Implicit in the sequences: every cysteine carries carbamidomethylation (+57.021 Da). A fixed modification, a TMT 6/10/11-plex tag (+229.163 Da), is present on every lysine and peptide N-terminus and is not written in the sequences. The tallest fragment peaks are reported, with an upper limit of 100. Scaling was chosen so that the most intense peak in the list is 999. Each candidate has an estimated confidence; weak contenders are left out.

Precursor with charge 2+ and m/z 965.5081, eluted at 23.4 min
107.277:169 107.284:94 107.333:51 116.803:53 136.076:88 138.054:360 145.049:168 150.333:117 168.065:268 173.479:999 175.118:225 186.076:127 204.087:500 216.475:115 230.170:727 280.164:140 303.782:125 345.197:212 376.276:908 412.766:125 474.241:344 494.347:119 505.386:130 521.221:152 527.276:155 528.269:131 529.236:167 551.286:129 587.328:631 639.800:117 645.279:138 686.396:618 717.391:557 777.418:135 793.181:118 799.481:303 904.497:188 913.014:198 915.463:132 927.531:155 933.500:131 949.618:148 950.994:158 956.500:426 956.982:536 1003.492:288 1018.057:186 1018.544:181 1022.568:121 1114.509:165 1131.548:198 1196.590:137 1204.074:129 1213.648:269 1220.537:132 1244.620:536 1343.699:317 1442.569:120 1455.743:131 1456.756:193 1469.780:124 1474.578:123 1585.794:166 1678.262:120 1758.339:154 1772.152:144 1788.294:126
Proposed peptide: DELVLQGNDLENVSR
Conf.: 0.99
Modified residues: only the fixed ones
Molecular formula: C78[13C]4H137N22[15N]O30
Calculated monoisotopic mass: 1929.0006 Da
Explained intensity: 46%
From protein: Large ribosomal subunit protein uL6 alpha-beta domain-containing protein (CHLRE_12g494050v5, A8JDP4)
Protein's organism: Chlamydomonas reinhardtii
Precursor neutral mass: 1929.002 Da
Explained peaks:
y1 175.118
y6 717.391
y9 1003.492
y10 1131.548
y11 1244.620
y12 1343.699
y13 1456.756
y14 1585.794
b1 345.197
b2 474.241
b3 587.328
b4 686.396
b5 799.481
b6 927.531
b9 1213.648
b11 1455.743
y10-NH3 1114.509
b9-NH3 1196.590
prec-H2O^2+ 956.500
prec-NH3^2+ 956.982
intact tag 230.170

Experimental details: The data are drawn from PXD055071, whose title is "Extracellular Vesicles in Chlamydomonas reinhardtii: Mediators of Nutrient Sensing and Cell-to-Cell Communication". Sample species: Chlamydomonas reinhardtii. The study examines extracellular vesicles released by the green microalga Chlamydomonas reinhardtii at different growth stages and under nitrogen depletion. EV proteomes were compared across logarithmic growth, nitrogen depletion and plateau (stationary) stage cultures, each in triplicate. Experimental condition: material: extracellular vesicles from culture medium. Peptides were produced with trypsin as the protease. Mass spectrometer Orbitrap Fusion, fragmentation HCD.